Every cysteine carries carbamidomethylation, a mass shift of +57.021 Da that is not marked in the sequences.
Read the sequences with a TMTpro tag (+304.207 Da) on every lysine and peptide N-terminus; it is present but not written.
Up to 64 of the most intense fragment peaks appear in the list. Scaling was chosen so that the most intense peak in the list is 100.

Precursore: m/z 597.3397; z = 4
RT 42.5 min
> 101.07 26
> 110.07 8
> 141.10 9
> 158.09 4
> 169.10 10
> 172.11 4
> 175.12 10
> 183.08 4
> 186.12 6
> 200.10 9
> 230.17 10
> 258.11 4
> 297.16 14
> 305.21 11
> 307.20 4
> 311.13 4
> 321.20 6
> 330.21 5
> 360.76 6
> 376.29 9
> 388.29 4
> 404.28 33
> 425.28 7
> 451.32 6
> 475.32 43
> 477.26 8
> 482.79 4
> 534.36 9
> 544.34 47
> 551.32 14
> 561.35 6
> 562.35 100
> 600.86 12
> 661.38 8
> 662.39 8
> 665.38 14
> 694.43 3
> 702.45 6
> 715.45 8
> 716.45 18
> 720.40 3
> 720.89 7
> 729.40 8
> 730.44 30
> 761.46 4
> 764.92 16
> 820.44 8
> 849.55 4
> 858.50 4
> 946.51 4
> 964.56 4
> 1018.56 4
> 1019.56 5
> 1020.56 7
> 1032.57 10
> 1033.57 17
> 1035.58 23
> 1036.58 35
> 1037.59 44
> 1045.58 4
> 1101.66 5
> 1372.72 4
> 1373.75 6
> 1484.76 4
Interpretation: VASPAQAQEVHDELRK (confidence 99%)
Mods: only the fixed ones; Precursor mass error: +1.5 ppm; Explained intensity: 63%; Backbone bonds with an ion: 13 of 15; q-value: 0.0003; Neutral mass: 2385.330 Da; Order taken from the database: P4-A5, L14-R15
Annotation:
> 101.07 26 imm. Q
> 110.07 8 imm. H
> 141.10 9 PA-CO internal
> 158.09 4 unassigned
> 169.10 10 PA internal
> 172.11 4 AQ-CO internal
> 175.12 10 unassigned
> 183.08 4 unassigned
> 186.12 6 unassigned
> 200.10 9 AQ internal
> 230.17 10 unassigned
> 258.11 4 QE internal
> 297.16 14 PAQ internal
> 305.21 11 intact tag
> 307.20 4 unassigned
> 311.13 4 unassigned
> 321.20 6 unassigned
> 330.21 5 unassigned
> 360.76 6 y3++
> 376.29 9 a1
> 388.29 4 unassigned
> 404.28 33 b1
> 425.28 7 y4++
> 451.32 6 y1
> 475.32 43 b2
> 477.26 8 unassigned
> 482.79 4 y5++
> 534.36 9 a3
> 544.34 47 b3-H2O
> 551.32 14 y6++
> 561.35 6 unassigned
> 562.35 100 b3
> 600.86 12 y7++
> 661.38 8 unassigned
> 662.39 8 unassigned
> 665.38 14 y8++
> 694.43 3 unassigned
> 702.45 6 a5
> 715.45 8 unassigned
> 716.45 18 unassigned
> 720.40 3 y9-H2O++
> 720.89 7 y9-NH3++
> 729.40 8 y9++
> 730.44 30 b5
> 761.46 4 unassigned
> 764.92 16 y10++
> 820.44 8 y11-NH3++
> 849.55 4 y4
> 858.50 4 b6
> 946.51 4 unassigned
> 964.56 4 unassigned
> 1018.56 4 unassigned
> 1019.56 5 unassigned
> 1020.56 7 unassigned
> 1032.57 10 unassigned
> 1033.57 17 unassigned
> 1035.58 23 unassigned
> 1036.58 35 unassigned
> 1037.59 44 unassigned
> 1045.58 4 unassigned
> 1101.66 5 unassigned
> 1372.72 4 unassigned
> 1373.75 6 unassigned
> 1484.76 4 unassigned

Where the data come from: Sample: Arabidopsis thaliana. The study asks how autophagy contributes to acquired thermotolerance in Arabidopsis lacking the HSP70 co-chaperone FES1a. atg7 and atg7 fes1a seedlings were heat-acclimated, exposed to lethal heat stress and allowed to recover for 24 h, with unstressed seedlings as controls, in three biological replicates. Proteomes were compared by TMT quantitative proteomics. Experimental condition: material: seedlings; medium: MS solid medium. Enzymatic digestion was performed using trypsin. Fragment spectra were generated by HCD and measured on Q Exactive HF.